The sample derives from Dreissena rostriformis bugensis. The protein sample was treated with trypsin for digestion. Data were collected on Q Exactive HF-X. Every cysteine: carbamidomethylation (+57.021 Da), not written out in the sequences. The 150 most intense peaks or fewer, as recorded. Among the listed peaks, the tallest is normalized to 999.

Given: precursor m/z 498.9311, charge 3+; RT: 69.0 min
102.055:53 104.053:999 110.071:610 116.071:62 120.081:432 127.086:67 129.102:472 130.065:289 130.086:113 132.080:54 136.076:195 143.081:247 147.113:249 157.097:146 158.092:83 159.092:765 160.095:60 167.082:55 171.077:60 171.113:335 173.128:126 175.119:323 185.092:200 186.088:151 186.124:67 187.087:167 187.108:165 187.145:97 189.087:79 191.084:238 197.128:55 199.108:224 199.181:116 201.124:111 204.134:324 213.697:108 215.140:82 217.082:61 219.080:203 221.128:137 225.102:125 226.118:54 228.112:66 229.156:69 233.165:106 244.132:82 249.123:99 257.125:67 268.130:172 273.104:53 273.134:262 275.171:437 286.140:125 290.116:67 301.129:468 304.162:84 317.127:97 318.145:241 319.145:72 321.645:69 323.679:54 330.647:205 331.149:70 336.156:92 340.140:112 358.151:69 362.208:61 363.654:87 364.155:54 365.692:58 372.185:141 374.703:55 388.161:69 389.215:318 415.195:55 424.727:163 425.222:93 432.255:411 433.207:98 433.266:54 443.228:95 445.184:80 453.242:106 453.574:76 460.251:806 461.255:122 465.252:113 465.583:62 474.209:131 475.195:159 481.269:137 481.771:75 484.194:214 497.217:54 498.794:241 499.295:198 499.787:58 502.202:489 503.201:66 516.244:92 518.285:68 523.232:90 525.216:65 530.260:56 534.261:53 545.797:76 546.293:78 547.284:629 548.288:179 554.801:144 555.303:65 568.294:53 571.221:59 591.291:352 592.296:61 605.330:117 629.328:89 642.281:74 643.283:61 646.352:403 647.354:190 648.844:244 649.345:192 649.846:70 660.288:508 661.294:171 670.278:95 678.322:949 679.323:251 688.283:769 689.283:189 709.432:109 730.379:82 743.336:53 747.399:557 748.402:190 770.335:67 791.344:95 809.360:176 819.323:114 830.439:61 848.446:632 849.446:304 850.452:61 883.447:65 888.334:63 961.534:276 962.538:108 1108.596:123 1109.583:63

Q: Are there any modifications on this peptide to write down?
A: No, none to report.

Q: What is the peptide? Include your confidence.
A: {"TPSTFLTTVDKER": 0.99}

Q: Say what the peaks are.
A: y(1)+ 175.119, y(2)+ 304.162, y(3)+ 432.255, y(4)+ 547.284, y(5)+ 646.352, y(5)++ 323.679, y(6)+ 747.399, y(7)+ 848.446, y(7)++ 424.727, y(8)+ 961.534, y(8)++ 481.269, y(9)+ 1108.596, y(9)++ 554.801, y(10)++ 605.330, y(11)++ 648.844, y(12)+++ 465.252, b(2)+ 199.108, b(3)+ 286.140, b(5)+ 534.261, y(1)-NH3+ 158.092, y(4)-NH3+ 530.260, y(6)-NH3++ 365.692, y(7)-H2O+ 830.439, y(9)-H2O++ 545.797, y(9)-NH3++ 546.293, b(3)-H2O+ 268.130, b(5)-H2O+ 516.244, b(6)-H2O+ 629.328, b(7)-H2O+ 730.379, a(2)+ 171.113, internal STF-H2O 318.145, internal STF 336.156, internal TFL 362.208, internal PSTF 433.207, immonium E 102.055, immonium F 120.081, internal STF-H2O iso1 319.145, y(12)+++ iso1 465.583, y(8)++ iso1 481.771, y(4)+ iso1 548.288, y(9)++ iso1 555.303, y(5)+ iso1 647.354, y(11)++ iso1 649.345, y(11)++ iso2 649.846, y(6)+ iso1 748.402, y(7)+ iso1 849.446, y(7)+ iso2 850.452, y(8)+ iso1 962.538